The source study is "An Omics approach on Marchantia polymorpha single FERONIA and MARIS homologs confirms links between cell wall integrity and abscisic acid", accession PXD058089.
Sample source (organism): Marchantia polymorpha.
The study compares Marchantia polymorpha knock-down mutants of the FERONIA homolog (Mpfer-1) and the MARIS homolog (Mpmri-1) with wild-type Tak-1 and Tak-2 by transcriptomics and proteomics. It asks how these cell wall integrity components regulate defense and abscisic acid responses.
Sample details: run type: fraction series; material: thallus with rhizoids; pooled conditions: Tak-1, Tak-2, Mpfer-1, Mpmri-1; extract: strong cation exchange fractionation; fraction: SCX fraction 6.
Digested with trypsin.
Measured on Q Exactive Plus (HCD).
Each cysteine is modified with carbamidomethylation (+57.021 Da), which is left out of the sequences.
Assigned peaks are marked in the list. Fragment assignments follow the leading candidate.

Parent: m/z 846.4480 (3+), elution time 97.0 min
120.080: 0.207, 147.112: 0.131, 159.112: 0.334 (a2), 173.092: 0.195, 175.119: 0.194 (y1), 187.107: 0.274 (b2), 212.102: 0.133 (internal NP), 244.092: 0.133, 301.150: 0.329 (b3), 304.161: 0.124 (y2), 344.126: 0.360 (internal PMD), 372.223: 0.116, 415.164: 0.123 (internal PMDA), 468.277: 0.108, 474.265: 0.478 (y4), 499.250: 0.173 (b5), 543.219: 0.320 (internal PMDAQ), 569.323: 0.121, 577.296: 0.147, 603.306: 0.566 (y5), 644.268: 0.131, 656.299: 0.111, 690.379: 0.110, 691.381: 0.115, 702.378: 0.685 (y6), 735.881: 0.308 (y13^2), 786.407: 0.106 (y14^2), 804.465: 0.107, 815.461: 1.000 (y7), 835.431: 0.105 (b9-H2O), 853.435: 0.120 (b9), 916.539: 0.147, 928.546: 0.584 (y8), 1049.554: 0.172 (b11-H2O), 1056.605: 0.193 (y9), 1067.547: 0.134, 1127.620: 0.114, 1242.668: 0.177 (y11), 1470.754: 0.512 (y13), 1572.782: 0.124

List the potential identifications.
SVNPTPASVITPMDAQILVEGLER, 0.99

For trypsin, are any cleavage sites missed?
No missed sites.

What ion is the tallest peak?
Assignment for m/z 815.461: y7, i.e. the last 7 residues (LVEGLER), charge 1+.

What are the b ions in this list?
b2, b3, b5 and b9.